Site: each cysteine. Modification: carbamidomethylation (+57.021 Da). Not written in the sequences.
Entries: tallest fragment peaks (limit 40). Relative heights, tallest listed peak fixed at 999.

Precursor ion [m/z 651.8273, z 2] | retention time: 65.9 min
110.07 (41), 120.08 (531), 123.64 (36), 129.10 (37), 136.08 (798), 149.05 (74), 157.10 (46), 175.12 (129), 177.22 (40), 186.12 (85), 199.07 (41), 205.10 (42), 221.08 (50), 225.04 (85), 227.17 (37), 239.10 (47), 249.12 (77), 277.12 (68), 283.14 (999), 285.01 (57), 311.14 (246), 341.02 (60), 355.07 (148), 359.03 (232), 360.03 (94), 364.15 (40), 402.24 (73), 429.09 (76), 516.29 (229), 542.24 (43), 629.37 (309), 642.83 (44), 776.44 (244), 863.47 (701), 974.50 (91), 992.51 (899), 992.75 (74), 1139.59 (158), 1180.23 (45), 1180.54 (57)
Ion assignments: 283.14 a2; 992.51 y8; 136.08 imm(Y); 863.47 y7; 120.08 imm(F); 629.37 y5; 311.14 b2; 776.44 y6; 516.29 y4; 1139.59 y9; 175.12 y1; 974.50 y8-H2O; 249.12 internal-FE-CO; 402.24 y3; 277.12 internal-FE; 642.83 precursor-H2O^2; 364.15 internal-FES
Likeliest peptide: YFESFINNLR (prob. 99%)
Share of listed intensity explained: 78%; Backbone bonds with an ion: 8 of 9; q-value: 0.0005; Protein match: Keratin, type II cytoskeletal 1 (KRT1, P04264); Measured neutral mass: 1301.640 Da

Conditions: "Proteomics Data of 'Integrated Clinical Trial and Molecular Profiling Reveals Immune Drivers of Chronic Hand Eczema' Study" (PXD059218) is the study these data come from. The sample was prepared from Homo sapiens. Sample conditions: material: skin. The protease used was trypsin. How were the spectra acquired? On Orbitrap Exploris 480, using HCD.